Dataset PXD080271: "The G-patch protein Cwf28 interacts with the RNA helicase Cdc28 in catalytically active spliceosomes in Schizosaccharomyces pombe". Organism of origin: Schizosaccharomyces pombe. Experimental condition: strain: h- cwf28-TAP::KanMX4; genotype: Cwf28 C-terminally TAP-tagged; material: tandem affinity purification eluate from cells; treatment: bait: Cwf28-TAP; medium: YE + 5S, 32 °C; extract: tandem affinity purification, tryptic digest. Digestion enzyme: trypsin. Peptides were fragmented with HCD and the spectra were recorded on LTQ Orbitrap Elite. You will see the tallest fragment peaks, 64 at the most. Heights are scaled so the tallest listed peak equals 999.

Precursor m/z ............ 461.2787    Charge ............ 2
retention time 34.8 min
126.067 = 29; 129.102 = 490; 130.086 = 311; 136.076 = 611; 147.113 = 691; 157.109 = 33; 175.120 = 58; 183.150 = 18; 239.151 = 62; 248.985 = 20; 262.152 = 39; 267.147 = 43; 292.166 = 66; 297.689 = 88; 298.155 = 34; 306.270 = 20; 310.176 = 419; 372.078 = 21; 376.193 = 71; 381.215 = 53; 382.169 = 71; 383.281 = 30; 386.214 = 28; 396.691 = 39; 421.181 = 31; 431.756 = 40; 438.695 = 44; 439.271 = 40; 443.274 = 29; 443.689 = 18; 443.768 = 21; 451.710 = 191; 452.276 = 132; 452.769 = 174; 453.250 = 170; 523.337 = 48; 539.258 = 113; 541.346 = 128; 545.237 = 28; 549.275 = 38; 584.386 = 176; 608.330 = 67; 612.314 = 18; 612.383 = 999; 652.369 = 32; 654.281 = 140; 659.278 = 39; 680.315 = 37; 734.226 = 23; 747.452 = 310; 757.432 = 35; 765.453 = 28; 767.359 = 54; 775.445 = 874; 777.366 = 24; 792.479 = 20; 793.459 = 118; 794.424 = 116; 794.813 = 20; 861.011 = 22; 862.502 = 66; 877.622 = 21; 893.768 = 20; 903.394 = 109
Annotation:
ion	m/z
y1-H2O	129.102
y1-NH3	130.086
Y immonium	136.076
y1	147.113
y2-H2O	292.166
b6-H2O++	297.689
y2	310.176
y3	381.215
b3	383.281
parent-H2O++	452.276
parent-NH3++	452.769
b5-H2O	523.337
b5	541.346
a6	584.386
b6	612.383
y6	652.369
a7	747.452
b7-H2O	757.432
y7	765.453
b7	775.445
ID: RLLGTAYK - 99%
Mods: none
Molecular formula: C42H72N12O11
Calculated monoisotopic mass: 920.5444 Da
Precursor error: -1.6 ppm
Bond coverage: 6 of 7
From protein: Small ribosomal subunit protein uS12A (rps23, P0CT75)
Order not fixed by the main ion series: G4-T5